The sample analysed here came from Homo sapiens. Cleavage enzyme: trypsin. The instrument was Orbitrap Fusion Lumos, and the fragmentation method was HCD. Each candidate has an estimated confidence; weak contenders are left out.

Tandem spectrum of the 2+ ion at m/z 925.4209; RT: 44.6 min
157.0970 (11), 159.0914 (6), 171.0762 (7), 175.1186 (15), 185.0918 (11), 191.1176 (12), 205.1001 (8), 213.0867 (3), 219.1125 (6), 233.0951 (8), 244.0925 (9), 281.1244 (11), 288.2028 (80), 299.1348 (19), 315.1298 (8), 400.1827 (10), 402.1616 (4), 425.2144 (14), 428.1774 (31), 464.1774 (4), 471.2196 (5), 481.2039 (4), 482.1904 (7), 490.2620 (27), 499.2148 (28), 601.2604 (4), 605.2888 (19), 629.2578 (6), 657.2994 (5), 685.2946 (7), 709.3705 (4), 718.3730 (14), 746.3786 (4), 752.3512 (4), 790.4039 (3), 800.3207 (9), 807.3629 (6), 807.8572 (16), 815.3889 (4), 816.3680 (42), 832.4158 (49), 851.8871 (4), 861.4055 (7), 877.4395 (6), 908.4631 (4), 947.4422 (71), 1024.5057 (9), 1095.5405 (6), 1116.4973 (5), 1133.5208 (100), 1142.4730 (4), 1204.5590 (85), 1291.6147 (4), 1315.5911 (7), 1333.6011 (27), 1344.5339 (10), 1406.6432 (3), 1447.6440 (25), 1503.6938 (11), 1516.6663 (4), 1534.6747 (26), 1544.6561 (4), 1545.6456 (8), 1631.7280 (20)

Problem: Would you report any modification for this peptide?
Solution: Nope.

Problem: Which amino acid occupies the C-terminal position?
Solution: The residue is arginine (R).

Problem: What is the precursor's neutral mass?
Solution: Applying (m/z − 1.00728) × 2 yields 1848.827 Da.

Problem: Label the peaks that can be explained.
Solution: 157.0970 int PS-CO, 159.0914 imm W, 175.1186 y1, 185.0918 int PS, 191.1176 a2, 219.1125 b2, 244.0925 int NE, 281.1244 int PSN-H2O, 288.2028 y2, 299.1348 int PSN, 315.1298 int NEA, 402.1616 int SNEA, 428.1774 int PSNE, 490.2620 y4, 499.2148 int PSNEA, 605.2888 y5, 629.2578 b6-NH3, 685.2946 int PSNEAW, 718.3730 y6, 807.3629 y14-H2O 2+, 807.8572 y14-NH3 2+, 815.3889 y7-NH3, 816.3680 y14 2+, 832.4158 y7, 851.8871 y15 2+, 947.4422 y8, 1116.4973 y9-NH3, 1133.5208 y9, 1204.5590 y10, 1315.5911 y11-H2O, 1333.6011 y11, 1447.6440 y12, 1516.6663 y13-H2O, 1534.6747 y13, 1631.7280 y14

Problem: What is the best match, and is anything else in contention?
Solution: FAPSNEAWDNLDSDIR
Certainty: 99%

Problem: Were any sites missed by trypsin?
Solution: No.